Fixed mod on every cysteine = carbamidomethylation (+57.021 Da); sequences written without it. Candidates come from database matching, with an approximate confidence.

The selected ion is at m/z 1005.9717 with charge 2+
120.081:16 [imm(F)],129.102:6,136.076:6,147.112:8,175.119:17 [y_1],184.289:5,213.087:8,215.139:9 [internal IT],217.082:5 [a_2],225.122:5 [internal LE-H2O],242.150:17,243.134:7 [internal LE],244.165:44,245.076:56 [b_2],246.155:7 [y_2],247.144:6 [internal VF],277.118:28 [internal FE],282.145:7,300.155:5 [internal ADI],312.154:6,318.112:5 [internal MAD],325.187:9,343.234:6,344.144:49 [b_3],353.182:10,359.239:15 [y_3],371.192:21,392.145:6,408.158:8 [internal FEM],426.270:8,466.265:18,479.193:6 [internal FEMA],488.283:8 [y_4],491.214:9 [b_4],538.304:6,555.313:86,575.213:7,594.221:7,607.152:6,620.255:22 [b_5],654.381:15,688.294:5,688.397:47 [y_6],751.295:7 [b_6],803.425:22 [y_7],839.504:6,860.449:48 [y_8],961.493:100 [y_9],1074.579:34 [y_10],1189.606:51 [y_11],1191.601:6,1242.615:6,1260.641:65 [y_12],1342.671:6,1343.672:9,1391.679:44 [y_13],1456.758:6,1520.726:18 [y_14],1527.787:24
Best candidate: DEVFEMADITGDSLELAR (99%)
Intensity explained: 65%; Order not fixed by the main ion series: D1-E2, S13-L14

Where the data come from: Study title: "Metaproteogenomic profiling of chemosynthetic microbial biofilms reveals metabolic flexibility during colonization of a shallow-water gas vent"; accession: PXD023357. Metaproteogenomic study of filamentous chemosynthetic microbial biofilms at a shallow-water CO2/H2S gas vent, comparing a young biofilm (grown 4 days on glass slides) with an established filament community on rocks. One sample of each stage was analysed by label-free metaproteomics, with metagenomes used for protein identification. Conditions of this sample: organism: microbial mat metagenome (Epsilon- and Gammaproteobacteria); material: filamentous microbial biofilm; setting: shallow-water marine gas vent, about 3 m depth; extract: total protein, Laemmli buffer and urea, in-gel trypsin digest; method: label-free nanoLC-MS/MS, C18, Q Exactive HF, data-dependent acquisition. Enzyme used for proteolysis: trypsin.